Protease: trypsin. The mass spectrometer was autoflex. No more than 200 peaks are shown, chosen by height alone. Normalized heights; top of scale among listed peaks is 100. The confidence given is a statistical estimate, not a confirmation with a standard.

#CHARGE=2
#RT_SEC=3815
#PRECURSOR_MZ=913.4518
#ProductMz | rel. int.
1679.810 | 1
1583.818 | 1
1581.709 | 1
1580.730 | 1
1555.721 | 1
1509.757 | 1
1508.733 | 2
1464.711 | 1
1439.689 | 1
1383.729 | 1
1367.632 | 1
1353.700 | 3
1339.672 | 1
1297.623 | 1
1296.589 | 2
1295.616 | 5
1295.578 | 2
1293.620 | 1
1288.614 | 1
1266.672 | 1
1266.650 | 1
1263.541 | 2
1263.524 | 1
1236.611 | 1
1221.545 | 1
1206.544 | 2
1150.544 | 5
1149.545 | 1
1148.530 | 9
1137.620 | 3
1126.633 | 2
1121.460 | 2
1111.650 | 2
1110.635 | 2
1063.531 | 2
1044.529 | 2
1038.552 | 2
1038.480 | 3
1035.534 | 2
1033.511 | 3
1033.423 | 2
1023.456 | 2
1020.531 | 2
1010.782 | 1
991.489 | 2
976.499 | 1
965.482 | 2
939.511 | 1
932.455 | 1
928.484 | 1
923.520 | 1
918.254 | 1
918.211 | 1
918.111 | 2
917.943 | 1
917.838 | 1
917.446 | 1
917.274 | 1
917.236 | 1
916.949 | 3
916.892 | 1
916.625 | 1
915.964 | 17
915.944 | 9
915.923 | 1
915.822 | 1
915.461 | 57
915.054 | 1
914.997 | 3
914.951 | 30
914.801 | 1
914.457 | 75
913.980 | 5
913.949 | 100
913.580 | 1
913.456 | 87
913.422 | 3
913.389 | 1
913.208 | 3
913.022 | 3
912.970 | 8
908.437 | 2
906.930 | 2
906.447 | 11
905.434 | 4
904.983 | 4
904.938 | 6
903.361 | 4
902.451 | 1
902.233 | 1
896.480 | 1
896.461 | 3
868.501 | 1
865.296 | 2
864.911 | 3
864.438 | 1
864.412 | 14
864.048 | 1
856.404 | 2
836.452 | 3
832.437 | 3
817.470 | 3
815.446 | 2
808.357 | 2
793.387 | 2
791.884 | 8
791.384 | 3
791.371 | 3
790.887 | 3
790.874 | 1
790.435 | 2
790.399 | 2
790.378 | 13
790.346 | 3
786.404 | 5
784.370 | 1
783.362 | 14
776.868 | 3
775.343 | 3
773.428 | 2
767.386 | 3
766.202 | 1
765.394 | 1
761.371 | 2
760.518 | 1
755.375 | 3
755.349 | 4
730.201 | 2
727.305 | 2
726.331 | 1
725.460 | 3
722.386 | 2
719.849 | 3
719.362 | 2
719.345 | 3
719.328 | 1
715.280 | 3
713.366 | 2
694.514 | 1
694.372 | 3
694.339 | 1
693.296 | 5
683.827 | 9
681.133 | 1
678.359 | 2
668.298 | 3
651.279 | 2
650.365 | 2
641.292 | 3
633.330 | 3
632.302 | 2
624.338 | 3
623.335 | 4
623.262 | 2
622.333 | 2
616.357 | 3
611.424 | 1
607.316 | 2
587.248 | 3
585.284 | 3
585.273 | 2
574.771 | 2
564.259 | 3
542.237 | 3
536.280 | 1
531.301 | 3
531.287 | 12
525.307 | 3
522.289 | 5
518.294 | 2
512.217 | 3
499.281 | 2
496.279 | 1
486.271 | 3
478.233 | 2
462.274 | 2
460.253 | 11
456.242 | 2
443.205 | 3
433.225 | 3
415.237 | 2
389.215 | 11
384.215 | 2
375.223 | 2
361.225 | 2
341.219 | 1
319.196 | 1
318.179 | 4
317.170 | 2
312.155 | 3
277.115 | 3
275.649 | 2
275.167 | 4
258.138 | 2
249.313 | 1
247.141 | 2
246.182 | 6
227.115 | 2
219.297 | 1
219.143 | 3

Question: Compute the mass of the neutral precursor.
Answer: M = (m/z − 1.00728) × 2 = 1824.889 Da.

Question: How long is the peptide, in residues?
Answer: A total of 16 residues.

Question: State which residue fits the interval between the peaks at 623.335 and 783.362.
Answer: Between the peaks lies a gap of 160.027, matching cysteine (C) with carbamidomethylation, for which the residue mass is 160.031.

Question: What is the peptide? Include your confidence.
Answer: VFAAAAFDHIC(cam)TFEVK
Certainty: confident, 99%

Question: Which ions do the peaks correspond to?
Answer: y2 246.182; y3 375.223; y4 522.289; y5 623.335; y6 783.362; y7 896.461; y8 1033.511; y9 1148.530; y9(2+) 574.771; y10 1295.616; y11(2+) 683.827; y12(2+) 719.345; y13 1508.733; y14(2+) 790.378; b2 247.141; b3 318.179; b4 389.215; b5 460.253; b6 531.287; b7 678.359; b8 793.387; b13(2+) 726.331; b14 1580.730; b15 1679.810; a4 361.225; a7 650.365; a8 765.394; parent-NH3(2+) 904.938; y5 13C 624.338; y12(2+) 13C 719.849; y6 13C 784.370; y14(2+) 13C 790.874; parent-NH3(2+) 13C 905.434

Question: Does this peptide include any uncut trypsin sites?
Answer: Zero.

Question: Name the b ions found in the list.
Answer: b2, b3, b4, b5, b6, b7, b8, b13, b14 and b15.

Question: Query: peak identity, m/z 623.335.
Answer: The peak at m/z 623.335 is the ion y5, which here means the last 5 residues (TFEVK), charge 1+.